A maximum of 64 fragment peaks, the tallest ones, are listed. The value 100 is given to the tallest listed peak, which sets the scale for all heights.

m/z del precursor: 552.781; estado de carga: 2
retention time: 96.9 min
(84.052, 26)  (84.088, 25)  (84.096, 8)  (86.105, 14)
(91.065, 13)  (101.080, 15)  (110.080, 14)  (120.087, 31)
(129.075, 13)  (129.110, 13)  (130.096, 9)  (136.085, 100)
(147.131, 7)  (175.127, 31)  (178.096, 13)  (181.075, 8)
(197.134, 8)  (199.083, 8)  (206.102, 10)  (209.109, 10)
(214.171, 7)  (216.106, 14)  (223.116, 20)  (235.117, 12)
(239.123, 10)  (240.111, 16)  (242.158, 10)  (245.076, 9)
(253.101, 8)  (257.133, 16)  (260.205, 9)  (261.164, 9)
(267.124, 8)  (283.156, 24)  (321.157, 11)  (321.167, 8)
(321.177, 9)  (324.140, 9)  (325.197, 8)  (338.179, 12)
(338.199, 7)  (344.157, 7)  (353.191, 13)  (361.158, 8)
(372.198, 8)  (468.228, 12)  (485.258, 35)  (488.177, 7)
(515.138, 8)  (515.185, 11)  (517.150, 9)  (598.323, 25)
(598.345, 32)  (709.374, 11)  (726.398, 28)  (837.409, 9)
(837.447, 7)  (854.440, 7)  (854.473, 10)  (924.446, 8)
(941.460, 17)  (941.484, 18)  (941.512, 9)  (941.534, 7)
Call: YSQQIFYR, high, 99%
Molecular formula: C52H73N13O14
Calculated monoisotopic mass: 1103.5400 Da
Explained intensity: 20%
Bond coverage: 6 of 7
Precursor neutral mass: 1103.547 Da
Order taken from the database: Y7-R8
Peaks accounted for: y3 at 485.258, y4 at 598.345, y5 at 726.398, y7 at 941.484, y3-17 at 468.228, y2 at 338.179, y5-17 at 709.374, y2-17 at 321.157, y6-17 at 837.409, y7-17 at 924.446, y6 at 854.440

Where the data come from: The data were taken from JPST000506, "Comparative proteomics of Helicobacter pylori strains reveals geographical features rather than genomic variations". Sample conditions: organism: Helicobacter pylori. The proteins underwent trypsin digestion.